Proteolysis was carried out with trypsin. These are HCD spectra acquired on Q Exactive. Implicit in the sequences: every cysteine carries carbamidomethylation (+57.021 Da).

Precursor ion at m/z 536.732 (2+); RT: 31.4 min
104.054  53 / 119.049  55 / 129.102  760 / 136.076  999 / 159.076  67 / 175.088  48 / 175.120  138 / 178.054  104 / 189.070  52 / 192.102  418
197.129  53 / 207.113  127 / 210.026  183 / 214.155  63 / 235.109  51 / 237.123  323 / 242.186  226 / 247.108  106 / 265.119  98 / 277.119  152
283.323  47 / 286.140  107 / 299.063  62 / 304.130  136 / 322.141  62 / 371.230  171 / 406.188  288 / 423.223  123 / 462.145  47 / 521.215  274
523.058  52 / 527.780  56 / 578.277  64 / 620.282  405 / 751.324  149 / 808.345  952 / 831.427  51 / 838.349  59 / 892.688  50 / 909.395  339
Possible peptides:
- YTGMVDCAR	0.99
Mods: only the fixed ones; Chemical formula: C43H69N13O15S2; Calculated monoisotopic mass: 1071.4478 Da; Intensity explained: 59%; Bond coverage: 7 of 8; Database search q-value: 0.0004; Measured neutral mass: 1071.449 Da; Order not shown by the fragments: C7-A8
Interpreted peaks: 104.054 is Imm-M; 136.076 is Imm-Y; 159.076 is int(TG); 175.120 is y1+; 189.070 is int(GM); 237.123 is a2+; 247.108 is b2-H2O+; 265.119 is b2+; 304.130 is b3-H2O+; 322.141 is b3+; 406.188 is y3+; 521.215 is y4+; 620.282 is y5+; 751.324 is y6+; 808.345 is y7+; 909.395 is y8+